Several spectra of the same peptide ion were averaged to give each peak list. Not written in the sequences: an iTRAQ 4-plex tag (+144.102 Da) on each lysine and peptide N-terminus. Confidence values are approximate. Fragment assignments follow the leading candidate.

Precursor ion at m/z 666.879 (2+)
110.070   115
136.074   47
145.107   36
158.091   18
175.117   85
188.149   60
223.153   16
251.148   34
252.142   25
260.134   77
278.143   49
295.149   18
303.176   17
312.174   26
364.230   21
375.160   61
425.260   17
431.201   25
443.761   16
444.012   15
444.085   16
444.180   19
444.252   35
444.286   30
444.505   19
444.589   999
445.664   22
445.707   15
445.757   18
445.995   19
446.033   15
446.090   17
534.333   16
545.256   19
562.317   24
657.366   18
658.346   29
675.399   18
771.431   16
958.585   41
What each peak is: y1 +R (175.117) | y2 +H (312.174) | y3 +I (425.260) | y4 +H (562.317) | y5 +L (675.399) | y8 +GLL (958.585) | b1 +D (260.134) | b2 +N(deam) (375.160) | b5 +GLL (658.346) | b6 +L (771.431) | y1-NH3 (158.091) | y2-NH3 (295.149) | int(LLH) (364.230) | Imm-H (110.070) | tag ion (145.107)
What it could be:
1) DN(deam)GLLLHIHR: 0.99
Elemental formula: C56[13C]3H97N18[15N]O16 | Intensity explained: 28% | Backbone bonds with an ion: 7 of 9 | Taxon: Arabidopsis thaliana

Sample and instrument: The analysed material came from Arabidopsis thaliana. MS2 fragmentation method: HCD.